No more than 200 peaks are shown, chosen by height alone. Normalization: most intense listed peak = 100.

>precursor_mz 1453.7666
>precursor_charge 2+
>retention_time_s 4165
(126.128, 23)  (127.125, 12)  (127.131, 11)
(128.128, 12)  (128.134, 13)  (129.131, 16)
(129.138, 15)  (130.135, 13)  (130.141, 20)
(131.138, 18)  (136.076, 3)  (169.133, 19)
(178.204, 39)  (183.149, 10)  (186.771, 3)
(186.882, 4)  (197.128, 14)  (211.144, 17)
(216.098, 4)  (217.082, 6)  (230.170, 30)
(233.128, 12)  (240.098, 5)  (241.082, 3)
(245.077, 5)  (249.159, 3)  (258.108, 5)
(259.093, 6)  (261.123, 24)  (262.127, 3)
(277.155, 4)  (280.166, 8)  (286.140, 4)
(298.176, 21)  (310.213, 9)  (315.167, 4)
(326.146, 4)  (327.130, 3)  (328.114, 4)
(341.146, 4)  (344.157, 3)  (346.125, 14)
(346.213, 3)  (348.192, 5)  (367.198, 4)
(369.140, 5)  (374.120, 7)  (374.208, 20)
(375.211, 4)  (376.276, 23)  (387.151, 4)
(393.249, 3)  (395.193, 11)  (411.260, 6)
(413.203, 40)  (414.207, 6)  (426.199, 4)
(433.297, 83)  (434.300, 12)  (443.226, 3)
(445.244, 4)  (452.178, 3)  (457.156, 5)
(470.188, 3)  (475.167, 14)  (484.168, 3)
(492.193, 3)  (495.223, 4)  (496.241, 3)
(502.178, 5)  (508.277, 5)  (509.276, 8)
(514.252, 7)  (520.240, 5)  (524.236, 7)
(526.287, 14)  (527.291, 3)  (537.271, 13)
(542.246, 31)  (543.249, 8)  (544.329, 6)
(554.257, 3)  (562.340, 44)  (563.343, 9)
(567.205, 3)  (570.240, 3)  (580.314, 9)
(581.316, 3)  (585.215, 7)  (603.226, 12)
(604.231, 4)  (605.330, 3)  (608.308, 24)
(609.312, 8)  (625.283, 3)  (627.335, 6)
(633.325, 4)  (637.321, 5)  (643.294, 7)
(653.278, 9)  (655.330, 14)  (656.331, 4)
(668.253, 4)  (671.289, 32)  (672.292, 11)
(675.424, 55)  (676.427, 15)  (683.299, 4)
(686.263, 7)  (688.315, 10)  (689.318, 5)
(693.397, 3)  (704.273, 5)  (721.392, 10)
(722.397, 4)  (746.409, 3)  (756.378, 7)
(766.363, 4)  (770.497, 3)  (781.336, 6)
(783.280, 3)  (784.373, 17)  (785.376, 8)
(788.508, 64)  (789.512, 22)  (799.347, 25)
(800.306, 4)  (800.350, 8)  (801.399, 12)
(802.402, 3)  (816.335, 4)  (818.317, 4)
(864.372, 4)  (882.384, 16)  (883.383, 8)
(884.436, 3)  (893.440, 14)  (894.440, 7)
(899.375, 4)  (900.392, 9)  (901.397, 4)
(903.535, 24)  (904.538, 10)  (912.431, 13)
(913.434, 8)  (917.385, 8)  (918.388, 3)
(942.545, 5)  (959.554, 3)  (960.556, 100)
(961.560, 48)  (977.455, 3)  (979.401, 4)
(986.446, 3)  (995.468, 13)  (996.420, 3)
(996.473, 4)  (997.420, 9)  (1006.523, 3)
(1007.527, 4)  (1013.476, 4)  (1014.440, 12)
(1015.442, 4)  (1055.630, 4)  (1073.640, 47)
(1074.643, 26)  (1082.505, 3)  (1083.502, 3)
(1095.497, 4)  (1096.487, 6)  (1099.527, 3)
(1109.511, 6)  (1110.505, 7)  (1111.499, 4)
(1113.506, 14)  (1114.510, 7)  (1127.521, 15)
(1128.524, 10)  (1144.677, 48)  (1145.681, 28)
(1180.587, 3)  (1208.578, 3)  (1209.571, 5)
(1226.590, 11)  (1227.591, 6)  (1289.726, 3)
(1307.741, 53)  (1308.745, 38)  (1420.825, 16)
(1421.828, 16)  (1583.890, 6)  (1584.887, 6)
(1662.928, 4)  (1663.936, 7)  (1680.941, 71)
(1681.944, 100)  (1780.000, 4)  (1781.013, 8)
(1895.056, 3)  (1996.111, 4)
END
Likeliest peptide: IPVTDEEQTNVPYIYAIGDILEGK[TMT6plex]
Conf.: almost certain
Modified residues: a TMT 6/10/11-plex tag on K24
Calculated monoisotopic mass: 2905.5164 Da
Intensity explained: 79%
Cleavages seen: 22 of 23
Protein match: Thioredoxin reductase 1, cytoplasmic (Txnrd1, Q9JMH6)
Organism: Mus musculus
Residues the ladder does not order: I1-P2
Fragment ions: 376.276 y_1+ +K[TMT6plex]; 433.297 y_2+ +G; 562.340 y_3+ +E; 675.424 y_4+ +L; 788.508 y_5+ +I; 903.535 y_6+ +D; 960.556 y_7+ +G; 1073.640 y_8+ +I; 1144.677 y_9+ +A; 1307.741 y_10+ +Y; 1420.825 y_11+ +I; 1583.890 y_12+ +Y; 1680.941 y_13+ +P; 1780.000 y_14+ +V; 211.144 b_2+ +IP; 310.213 b_3+ +V; 411.260 b_4+ +T; 526.287 b_5+ +D; 655.330 b_6+ +E; 784.373 b_7+ +E; 912.431 b_8+ +Q; 1013.476 b_9+ +T; 1127.521 b_10+ +N; 1226.590 b_11+ +V; 544.329 y_3-H2O+; 770.497 y_5-H2O+; 942.545 y_7-H2O+; 1055.630 y_8-H2O+; 1289.726 y_10-H2O+; 1662.928 y_13-H2O+; 393.249 b_4-H2O+; 508.277 b_5-H2O+; 637.321 b_6-H2O+; 766.363 b_7-H2O+; 995.468 b_9-H2O+; 1109.511 b_10-H2O+; 1110.505 b_10-NH3+; 1208.578 b_11-H2O+; 1209.571 b_11-NH3+; 183.149 a_2+; 627.335 a_6+; 756.378 a_7+; 884.436 a_8+; 1099.527 a_10+; 169.133 PV-CO internal; 197.128 PV internal; 216.098 TN internal; 217.082 TD internal; 233.128 PY-CO internal; 240.098 EQ-H2O internal; 241.082 EE-H2O internal; 245.077 DE internal; 249.159 YI-CO internal; 258.108 EQ internal; 259.093 EE internal; 261.123 PY internal; 277.155 YI internal; 280.166 PVT-H2O internal; 286.140 IGD internal; 298.176 PVT internal; 315.167 TNV internal; 326.146 QTN-H2O internal; 328.114 TDE-H2O internal; 344.157 QTN internal; 346.125 TDE internal; 348.192 IYA internal; 369.140 EEQ-H2O internal; 374.120 DEE internal; 374.208 PYI internal; 387.151 EEQ internal; 413.203 PVTD internal; 443.226 QTNV internal; 475.167 TDEE internal; 502.178 DEEQ internal; 537.271 PYIY internal; 542.246 PVTDE internal; 608.308 PYIYA internal; 671.289 PVTDEE internal; 721.392 PYIYAI internal; 136.076 immonium Y; 230.170 intact tag; 126.128 reporter ion; 127.125 reporter ion; 127.131 reporter ion; 128.128 reporter ion; 128.134 reporter ion; 129.131 reporter ion; 129.138 reporter ion; 130.135 reporter ion; 130.141 reporter ion; 131.138 reporter ion; 262.127 PY internal isotope; 375.211 PYI internal isotope; 414.207 PVTD internal isotope; 434.300 y_2+ isotope; 527.291 b_5+ isotope; 543.249 PVTDE internal isotope; 563.343 y_3+ isotope; 609.312 PYIYA internal isotope; 656.331 b_6+ isotope; 672.292 PVTDEE internal isotope; 676.427 y_4+ isotope; 722.397 PYIYAI internal isotope; 785.376 b_7+ isotope; 789.512 y_5+ isotope; 904.538 y_6+ isotope; 913.434 b_8+ isotope; 961.560 y_7+ isotope; 996.473 b_9-H2O+ isotope; 1074.643 y_8+ isotope; 1111.499 b_10-NH3+ isotope; 1128.524 b_10+ isotope; 1145.681 y_9+ isotope; 1227.591 b_11+ isotope; 1308.745 y_10+ isotope; 1421.828 y_11+ isotope; 1584.887 y_12+ isotope; 1663.936 y_13-H2O+ isotope; 1681.944 y_13+ isotope

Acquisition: Sample origin: Mus musculus. Sample details: run type: fraction series; material: liver; genotype: Hlcs floxed; time: 24 h fasted; tmt mix: eGFP-injected control and iCre-injected Hlcs liver knockout; fraction: 1. The peptides come from proteins digested with trypsin. Setup: Orbitrap Fusion Lumos, HCD.